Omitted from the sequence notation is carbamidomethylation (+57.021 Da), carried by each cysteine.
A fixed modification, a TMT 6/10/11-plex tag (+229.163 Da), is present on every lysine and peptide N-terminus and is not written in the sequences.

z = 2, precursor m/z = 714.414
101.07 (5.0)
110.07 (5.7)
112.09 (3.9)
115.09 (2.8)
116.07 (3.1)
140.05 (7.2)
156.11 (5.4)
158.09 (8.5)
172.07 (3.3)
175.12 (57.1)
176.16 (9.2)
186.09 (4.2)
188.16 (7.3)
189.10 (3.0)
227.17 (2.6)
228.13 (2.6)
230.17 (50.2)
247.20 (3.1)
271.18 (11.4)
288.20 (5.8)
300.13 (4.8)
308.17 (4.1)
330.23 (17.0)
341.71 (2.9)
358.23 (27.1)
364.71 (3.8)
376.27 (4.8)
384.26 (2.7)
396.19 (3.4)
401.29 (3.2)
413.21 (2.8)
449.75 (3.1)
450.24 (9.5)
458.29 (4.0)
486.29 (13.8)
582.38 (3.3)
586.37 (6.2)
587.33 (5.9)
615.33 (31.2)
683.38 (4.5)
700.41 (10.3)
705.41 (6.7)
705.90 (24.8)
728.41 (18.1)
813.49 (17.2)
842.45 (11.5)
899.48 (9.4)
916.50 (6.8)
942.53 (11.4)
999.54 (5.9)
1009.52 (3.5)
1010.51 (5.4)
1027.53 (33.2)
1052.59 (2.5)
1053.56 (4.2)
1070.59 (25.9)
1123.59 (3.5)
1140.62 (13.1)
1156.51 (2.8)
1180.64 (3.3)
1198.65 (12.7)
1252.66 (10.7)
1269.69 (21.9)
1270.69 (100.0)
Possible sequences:
1. QQELNGQILR, probability 0.99
Mods: only the fixed ones
Formula: C58[13C]4H107N18[15N]O19
Monoisotopic mass: 1426.8095 Da
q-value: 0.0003
Matched peaks: y1 175.12; y2 288.20; y3 401.29; y5 586.37; y6 700.41; y7 813.49; y8 942.53; y9 1070.59; b1 358.23; b2 486.29; b3 615.33; b4 728.41; b5 842.45; b6 899.48; b7 1027.53; b8 1140.62; y1-NH3 158.09; y2-NH3 271.18; y3-NH3 384.26; y6-NH3 683.38; y9-H2O 1052.59; y9-NH3 1053.56; b7-H2O 1009.52; b7-NH3 1010.51; b8-NH3 1123.59; a1 330.23; a2 458.29; a3 587.33; a7 999.54; precursor-H2O++ 705.41; precursor-NH3++ 705.90; int(NG) 172.07; int(GQ) 186.09; int(IL) 227.17; int(LN) 228.13; int(NGQ) 300.13; int(LNGQ) 413.21; immonium Q 101.07; immonium R-NH3 112.09; intact tag 230.17

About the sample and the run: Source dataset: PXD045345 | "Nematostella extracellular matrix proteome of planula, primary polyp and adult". The sample was obtained from Nematostella vectensis. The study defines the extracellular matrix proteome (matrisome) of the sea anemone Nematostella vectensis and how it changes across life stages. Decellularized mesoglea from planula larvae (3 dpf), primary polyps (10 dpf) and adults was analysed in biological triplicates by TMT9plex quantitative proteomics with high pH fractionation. Experimental condition: material: decellularized mesoglea (extracellular matrix). The proteins had been digested by trypsin. Instrument: Q Exactive.